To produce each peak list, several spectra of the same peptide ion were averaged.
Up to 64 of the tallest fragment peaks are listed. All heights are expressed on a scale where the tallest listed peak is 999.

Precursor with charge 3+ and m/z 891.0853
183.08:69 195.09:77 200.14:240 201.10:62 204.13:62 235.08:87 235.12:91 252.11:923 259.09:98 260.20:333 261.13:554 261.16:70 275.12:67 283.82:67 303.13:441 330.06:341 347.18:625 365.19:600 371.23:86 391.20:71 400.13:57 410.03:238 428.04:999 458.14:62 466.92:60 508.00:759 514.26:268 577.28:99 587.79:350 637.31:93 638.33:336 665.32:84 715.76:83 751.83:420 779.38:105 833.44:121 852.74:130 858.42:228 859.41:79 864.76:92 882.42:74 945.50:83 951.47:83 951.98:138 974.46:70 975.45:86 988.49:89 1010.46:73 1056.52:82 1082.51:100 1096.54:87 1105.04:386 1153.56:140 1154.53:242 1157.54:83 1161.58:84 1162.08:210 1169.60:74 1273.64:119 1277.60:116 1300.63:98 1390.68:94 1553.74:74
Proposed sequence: HNLPHNSLNFVFHGGS[Phospho]GSTAQEIK
Match confidence: 0.80
Fragment matches: 195.09 = int. HG, 235.08 = b2-NH3, 235.12 = int. PH, 252.11 = b2, 260.20 = y2, 347.18 = b3-H2O, 365.19 = b3, 371.23 = y3-H2O, 514.26 = b9^2+, 577.28 = y12-H3PO4^2+, 587.79 = b10^2+, 779.38 = b13^2+, 833.44 = y8, 858.42 = parent-H3PO4^3+, 1056.52 = y20-H3PO4^2+, 1105.04 = y21-H3PO4^2+, 1153.56 = y12-H3PO4, 1157.54 = b10-NH3, 1161.58 = y22-H3PO4^2+, 1162.08 = y22-H3PO4^2+ iso1, 1273.64 = b11, 1300.63 = y13-H3PO4

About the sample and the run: Organism(s): Escherichia coli. Peptide fragmentation: HCD.